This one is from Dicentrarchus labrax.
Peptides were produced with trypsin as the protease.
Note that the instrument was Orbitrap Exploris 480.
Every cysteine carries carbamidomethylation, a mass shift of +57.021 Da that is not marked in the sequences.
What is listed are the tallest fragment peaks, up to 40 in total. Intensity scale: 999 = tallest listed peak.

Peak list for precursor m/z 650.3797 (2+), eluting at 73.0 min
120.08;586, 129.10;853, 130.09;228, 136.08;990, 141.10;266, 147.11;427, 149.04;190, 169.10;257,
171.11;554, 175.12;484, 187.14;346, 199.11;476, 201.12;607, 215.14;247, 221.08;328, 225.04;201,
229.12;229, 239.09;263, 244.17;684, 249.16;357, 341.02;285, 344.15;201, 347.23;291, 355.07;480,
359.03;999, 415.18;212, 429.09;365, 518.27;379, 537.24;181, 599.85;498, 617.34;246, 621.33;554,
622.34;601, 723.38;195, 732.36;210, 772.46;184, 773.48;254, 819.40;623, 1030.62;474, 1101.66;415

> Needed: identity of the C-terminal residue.
Lysine [K].

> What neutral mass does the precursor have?
With 1.00728 as the proton mass, (m/z − 1.00728) × 2 = 1298.745 Da.

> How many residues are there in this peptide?
A total of 13 residues.

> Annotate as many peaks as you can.
y1 (147.11), y3 (347.23), y10 (1030.62), y11 (1101.66), y12++ (599.85), b2 (199.11), y1-H2O (129.10), y1-NH3 (130.09), a2 (171.11)

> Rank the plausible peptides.
TPAGSIDLVVSLK (near certain, 99%)